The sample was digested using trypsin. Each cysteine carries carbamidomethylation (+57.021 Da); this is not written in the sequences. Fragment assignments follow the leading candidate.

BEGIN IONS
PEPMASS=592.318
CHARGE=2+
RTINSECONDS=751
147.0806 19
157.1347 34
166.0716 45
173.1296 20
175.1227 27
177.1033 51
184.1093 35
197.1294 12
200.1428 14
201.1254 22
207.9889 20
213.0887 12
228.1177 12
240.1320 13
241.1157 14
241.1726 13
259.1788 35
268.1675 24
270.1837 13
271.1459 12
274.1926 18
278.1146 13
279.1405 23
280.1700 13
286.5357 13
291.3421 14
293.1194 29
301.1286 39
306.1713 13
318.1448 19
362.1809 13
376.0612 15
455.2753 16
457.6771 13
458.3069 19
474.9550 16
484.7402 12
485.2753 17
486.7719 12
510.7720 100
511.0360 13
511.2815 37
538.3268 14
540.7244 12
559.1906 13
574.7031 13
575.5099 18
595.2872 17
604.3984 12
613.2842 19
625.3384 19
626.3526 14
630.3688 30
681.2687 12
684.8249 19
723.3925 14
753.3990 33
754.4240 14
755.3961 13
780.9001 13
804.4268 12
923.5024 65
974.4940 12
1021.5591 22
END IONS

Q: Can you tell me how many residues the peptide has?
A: Peptide length = 10 residues.

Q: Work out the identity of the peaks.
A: y1 (175.1227), y2 (274.1926), b3 (318.1448), y9^2+ (510.7720), y5 (625.3384), y6 (753.3990), y8 (923.5024)

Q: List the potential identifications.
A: YPGIQSYTVR
Estimated confidence: high

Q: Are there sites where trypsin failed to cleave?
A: The peptide contains none.

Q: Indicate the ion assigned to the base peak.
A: m/z 510.7720 is labelled y9^2+, which refers to the last 9 residues (PGIQSYTVR), charge 2+.